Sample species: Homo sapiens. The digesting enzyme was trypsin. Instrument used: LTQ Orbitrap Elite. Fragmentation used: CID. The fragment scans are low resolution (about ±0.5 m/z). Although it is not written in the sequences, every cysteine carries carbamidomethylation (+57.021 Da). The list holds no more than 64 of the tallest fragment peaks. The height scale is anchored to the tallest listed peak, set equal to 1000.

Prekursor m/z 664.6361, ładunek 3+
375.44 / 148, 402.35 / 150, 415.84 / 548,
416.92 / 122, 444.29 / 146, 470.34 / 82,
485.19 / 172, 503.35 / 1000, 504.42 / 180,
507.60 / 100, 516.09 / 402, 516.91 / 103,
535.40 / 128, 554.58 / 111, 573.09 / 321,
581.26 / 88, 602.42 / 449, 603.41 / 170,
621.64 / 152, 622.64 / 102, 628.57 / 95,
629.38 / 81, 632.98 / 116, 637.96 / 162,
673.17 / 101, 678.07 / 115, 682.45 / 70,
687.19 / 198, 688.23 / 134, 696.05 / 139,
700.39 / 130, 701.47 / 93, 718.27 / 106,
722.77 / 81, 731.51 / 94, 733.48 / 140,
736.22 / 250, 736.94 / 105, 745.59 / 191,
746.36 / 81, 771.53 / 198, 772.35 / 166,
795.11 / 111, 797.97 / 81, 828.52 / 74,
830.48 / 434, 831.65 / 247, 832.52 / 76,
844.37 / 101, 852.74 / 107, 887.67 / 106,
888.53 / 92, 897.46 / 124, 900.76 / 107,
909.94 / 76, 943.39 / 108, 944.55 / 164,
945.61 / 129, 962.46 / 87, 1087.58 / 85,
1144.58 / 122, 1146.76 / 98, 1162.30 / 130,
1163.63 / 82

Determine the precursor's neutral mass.
Mass (neutral) 1990.886 Da, computed as (m/z − 1.00728) × 3.

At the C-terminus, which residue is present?
Arginine, symbol R.

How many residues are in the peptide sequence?
Peptide length = 20 residues.

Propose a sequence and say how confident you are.
EGGKDACAGDSGGPMVTLNR 99%

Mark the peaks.
402.35 (y3); 503.35 (y4); 602.42 (y5); 733.48 (y6); 830.48 (y7); 415.84 (y7++); 887.67 (y8); 444.29 (y8++); 944.55 (y9); 637.96 (y13++); 696.05 (b15++); 745.59 (b16++); 828.52 (b9-H2O); 943.39 (b10-H2O); 516.09 (y10++ or b11-H2O++); 718.27 (b7 or y14++); 504.42 (y4 M+1); 603.41 (y5 M+1); 831.65 (y7 M+1)

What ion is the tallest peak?
m/z 503.35 corresponds to y4, i.e. the last 4 residues (TLNR), charge 1+.